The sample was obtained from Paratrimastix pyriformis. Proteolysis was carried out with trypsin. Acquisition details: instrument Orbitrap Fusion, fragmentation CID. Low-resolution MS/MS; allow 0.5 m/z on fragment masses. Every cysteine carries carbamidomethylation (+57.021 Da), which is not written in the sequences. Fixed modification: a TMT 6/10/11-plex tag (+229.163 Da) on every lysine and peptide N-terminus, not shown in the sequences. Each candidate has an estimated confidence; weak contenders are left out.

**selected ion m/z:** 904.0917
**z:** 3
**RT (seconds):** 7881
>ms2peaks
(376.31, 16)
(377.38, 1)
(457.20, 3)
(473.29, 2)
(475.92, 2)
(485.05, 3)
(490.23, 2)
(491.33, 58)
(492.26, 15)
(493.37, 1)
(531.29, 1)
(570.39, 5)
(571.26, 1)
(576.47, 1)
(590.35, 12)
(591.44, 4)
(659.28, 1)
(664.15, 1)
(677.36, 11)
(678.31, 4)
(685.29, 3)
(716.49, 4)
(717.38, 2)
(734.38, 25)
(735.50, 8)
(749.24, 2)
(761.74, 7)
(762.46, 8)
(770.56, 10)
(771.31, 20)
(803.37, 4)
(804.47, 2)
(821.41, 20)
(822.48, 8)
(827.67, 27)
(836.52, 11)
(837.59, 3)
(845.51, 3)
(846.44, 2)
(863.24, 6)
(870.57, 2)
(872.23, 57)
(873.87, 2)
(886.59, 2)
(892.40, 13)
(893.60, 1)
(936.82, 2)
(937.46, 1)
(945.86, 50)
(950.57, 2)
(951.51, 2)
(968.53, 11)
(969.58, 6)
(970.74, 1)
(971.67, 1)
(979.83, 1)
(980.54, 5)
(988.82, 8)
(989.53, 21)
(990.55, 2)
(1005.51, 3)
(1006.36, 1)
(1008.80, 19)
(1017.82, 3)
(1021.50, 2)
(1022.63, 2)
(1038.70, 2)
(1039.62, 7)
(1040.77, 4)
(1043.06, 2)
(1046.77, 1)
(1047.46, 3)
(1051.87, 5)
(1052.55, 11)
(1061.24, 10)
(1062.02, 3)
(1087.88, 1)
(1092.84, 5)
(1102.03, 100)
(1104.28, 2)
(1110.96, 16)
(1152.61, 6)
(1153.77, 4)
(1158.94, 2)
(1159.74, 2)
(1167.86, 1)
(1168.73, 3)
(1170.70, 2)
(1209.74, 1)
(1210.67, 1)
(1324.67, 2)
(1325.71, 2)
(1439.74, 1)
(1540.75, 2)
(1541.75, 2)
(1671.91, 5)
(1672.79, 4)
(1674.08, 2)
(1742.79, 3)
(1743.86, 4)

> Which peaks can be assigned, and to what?
y1 +K 376.31
y2 +D 491.33
y3 +V 590.35
y4 +S 677.36
y5 +G 734.38
y6 +S 821.41
y7 +F 968.53
y8 +A 1039.62
b3 +AGV 457.20
b4 +L 570.39
b6 +DC 845.51
b7 +C 1005.51
b13 2+ 836.52
b14 +A 1742.79
b14 2+ 872.23
b15 2+ +F 945.86
b16 2+ +S 988.82
b18 2+ +GS 1061.24
b19 2+ +V 1110.96
y5-H2O 716.49
y6-H2O 803.37
y7-H2O 950.57
y8-H2O 1021.50
b13-H2O 2+ 827.67
b17-H2O 2+ or b17-NH3 2+ 1008.80
y1 iso1 377.38
y2 iso1 492.26
b4 iso1 571.26
y3 iso1 591.44
y4 iso1 678.31
y5 iso1 735.50
y6 iso1 822.48
b6 iso1 846.44
y7 iso1 969.58
b7 iso1 1006.36
y8 iso1 1040.77
b14 iso1 1743.86

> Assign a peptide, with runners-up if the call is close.
AGVLDCCFGDDTMAFSGSVDK
Reliability: 99%
Other candidates: nothing close

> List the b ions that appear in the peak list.
b3, b4, b6, b7, b13, b14, b15, b16, b18 and b19.

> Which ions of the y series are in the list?
y1, y2, y3, y4, y5, y6, y7 and y8.

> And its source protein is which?
Mitotic checkpoint protein BUB3.1 (PAPYR_1510, A0ABQ8UUT2), residues 53 to 73.

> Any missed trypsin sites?
None were missed.